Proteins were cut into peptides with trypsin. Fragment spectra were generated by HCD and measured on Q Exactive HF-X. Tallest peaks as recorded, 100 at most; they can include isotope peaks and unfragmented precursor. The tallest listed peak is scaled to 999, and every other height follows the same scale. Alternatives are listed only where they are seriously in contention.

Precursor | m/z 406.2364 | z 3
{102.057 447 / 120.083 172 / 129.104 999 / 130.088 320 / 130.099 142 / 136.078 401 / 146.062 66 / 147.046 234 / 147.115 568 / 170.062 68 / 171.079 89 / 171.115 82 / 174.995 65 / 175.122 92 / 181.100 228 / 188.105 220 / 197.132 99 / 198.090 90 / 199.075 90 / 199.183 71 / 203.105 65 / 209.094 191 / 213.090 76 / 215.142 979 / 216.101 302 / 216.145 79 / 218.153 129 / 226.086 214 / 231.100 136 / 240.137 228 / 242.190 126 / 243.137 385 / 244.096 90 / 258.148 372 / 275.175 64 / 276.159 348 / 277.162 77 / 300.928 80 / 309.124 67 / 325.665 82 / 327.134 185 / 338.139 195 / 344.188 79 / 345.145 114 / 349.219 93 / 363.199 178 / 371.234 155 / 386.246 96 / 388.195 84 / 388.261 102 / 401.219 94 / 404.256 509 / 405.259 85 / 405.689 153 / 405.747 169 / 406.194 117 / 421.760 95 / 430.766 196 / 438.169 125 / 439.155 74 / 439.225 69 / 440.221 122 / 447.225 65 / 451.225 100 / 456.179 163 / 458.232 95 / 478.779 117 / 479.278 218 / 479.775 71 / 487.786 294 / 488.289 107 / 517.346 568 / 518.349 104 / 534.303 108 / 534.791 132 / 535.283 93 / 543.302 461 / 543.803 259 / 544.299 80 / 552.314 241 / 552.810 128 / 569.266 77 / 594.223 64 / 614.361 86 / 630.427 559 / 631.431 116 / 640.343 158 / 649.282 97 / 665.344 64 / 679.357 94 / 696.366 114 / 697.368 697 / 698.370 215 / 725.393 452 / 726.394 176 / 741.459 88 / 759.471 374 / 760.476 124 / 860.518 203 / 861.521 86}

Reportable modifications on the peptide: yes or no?
No, there is none to report.

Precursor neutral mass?
M = (m/z − 1.00728) × 3 = 1215.687 Da.

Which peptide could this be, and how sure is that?
* LENTEIIKEK | confident

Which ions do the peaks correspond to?
mz,ion
147.115,y1+
276.159,y2+
404.256,y3+
517.346,y4+
630.427,y5+
759.471,y6+
860.518,y7+
430.766,y7++
487.786,y8++
552.314,y9++
243.137,b2+
458.232,b4+
129.104,y1-H2O+
130.088,y1-NH3+
258.148,y2-H2O+
386.246,y3-H2O+
741.459,y6-H2O+
371.234,y6-H2O++
421.760,y7-H2O++
478.779,y8-H2O++
479.278,y8-NH3++
543.302,y9-H2O++
440.221,b4-H2O+
569.266,b5-H2O+
215.142,a2+
327.134,internal-ENT-H2O
344.188,internal-TEI
345.145,internal-ENT
102.057,E immonium
216.145,a2+ M+1
277.162,y2+ M+1
405.259,y3+ M+1
479.775,y8-NH3++ M+1
488.289,y8++ M+1
518.349,y4+ M+1
543.803,y9-H2O++ M+1
631.431,y5+ M+1
760.476,y6+ M+1
861.521,y7+ M+1

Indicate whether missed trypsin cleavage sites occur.
Cleavage did not occur after K8; the total is 1.

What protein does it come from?
Daptomycin-sensing surface protein LiaX (liaX, A0AAW9JQL8, Carnobacterium maltaromaticum), residues 483 to 492.